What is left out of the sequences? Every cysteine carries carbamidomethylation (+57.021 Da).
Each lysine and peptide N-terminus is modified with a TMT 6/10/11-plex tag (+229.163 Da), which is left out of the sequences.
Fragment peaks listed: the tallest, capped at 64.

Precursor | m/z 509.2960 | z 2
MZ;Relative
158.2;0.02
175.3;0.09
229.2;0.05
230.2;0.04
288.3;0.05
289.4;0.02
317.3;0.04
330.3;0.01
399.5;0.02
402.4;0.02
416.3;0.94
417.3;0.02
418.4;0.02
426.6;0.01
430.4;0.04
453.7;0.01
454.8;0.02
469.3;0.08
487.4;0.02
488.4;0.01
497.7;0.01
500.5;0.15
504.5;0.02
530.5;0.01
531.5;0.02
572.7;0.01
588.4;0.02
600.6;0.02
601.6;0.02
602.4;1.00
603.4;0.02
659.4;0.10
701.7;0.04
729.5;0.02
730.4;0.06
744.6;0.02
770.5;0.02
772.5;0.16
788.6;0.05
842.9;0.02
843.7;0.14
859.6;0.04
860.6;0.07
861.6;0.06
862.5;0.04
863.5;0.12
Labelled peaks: 175.3 y(1)+; 416.3 y(4)+; 588.4 y(6)+; 317.3 b(1)+; 430.4 b(2)+; 487.4 b(3)+; 602.4 b(4)+; 659.4 b(5)+; 772.5 b(6)+; 843.7 b(7)+; 158.2 y(1)-NH3+; 229.2 y(2)-NH3+; 469.3 b(3)-H2O+; 744.6 a(6)+; 500.5 parent-H2O++; 417.3 y(4)+ 13C; 603.4 b(4)+ 13C
Top candidate: SIGDGIAR - almost certain
Modified residues: only the fixed ones; Chemical formula: C40[13C]4H77N12[15N]O14; Error: -4.2 ppm; Backbone bonds with an ion: 7 of 7; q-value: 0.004; Protein match: ATP synthase F(1) complex subunit alpha, mitochondrial (Atp5f1a, Q03265); Protein positions: 76-83; Species: Mus musculus; Precursor neutral mass: 1016.577 Da

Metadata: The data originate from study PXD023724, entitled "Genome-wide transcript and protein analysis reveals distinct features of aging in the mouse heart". This sample is of Mus musculus origin. Proteolysis: trypsin. Recorded with CID fragmentation (instrument: Orbitrap Fusion). Low-resolution MS/MS; allow 0.5 m/z on fragment masses.